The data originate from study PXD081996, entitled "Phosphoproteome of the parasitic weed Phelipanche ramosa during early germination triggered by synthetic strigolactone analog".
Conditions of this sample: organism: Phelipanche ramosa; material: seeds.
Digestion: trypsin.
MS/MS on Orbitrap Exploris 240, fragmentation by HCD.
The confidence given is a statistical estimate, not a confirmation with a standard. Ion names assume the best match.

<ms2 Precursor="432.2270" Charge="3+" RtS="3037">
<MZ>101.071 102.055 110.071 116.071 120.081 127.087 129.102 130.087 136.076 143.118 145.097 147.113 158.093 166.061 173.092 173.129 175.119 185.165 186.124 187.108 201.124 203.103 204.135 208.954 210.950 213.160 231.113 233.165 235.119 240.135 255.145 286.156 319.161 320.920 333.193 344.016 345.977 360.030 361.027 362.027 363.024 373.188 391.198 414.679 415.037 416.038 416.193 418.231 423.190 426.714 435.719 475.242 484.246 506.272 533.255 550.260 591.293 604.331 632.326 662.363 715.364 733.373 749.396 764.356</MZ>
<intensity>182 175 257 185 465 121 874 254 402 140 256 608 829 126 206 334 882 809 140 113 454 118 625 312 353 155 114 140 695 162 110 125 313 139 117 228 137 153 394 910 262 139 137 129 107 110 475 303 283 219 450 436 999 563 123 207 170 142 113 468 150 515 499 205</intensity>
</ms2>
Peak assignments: y1 +K (147.113) | y2 +G (204.135) | y3 +D (319.161) | y4 +V (418.231) | y5 +D (533.255) | y6 +V (632.326) | y7 +T (733.373) | y8^2 +H (435.719) | y9^2 +P (484.246) | b2 +VI (213.160) | y1-H2O (129.102) | y1-NH3 (130.087) | y2-H2O (186.124) | y2-NH3 (187.108) | y7-H2O (715.364) | y8-H2O^2 (426.714) | y9-H2O^2 (475.242) | a2 (185.165) | int. PHTVD (550.260) | imm H (110.071)
Sequences that fit:
#1 VIDPHTVDVDGK (almost certain)
Mass error: +2.1 ppm; Precursor neutral mass: 1293.659 Da; Stretches of unproven order: V1-I2